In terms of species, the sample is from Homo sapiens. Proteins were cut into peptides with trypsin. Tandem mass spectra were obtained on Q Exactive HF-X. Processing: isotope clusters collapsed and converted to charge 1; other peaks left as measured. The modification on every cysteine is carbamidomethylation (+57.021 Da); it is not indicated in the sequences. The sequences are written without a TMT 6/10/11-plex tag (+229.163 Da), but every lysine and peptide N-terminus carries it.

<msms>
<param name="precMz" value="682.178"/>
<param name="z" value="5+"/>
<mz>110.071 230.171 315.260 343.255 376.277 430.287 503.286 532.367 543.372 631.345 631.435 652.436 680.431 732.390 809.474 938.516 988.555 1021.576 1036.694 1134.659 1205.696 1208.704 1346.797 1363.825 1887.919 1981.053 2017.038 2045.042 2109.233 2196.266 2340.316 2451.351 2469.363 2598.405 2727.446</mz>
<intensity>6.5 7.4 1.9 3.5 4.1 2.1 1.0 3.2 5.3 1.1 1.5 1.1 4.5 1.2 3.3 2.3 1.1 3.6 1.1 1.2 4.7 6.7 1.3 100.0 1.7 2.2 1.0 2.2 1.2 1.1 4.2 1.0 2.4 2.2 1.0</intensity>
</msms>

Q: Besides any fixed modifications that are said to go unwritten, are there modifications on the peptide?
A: No.

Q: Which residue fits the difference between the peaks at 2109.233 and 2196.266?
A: The residue mass of serine (S) is 87.032, which matches the gap of 87.033.

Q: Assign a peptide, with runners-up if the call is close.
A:
  LSLHEEEGSSGSEQKQGEGFKVK	99%

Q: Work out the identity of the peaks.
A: 110.07 imm. H, 230.17 intact tag, 315.26 a1+, 343.26 b1+, 376.28 y1+, 430.29 b2+, 543.37 b3+, 652.44 a4+, 680.43 b4+, 809.47 b5+, 938.52 b6+, 1036.69 y5+, 2109.23 y13+, 2196.27 y14+, 2340.32 y16+, 2451.35 y17-H2O+, 2469.36 y17+, 2598.41 y18+, 2727.45 y19+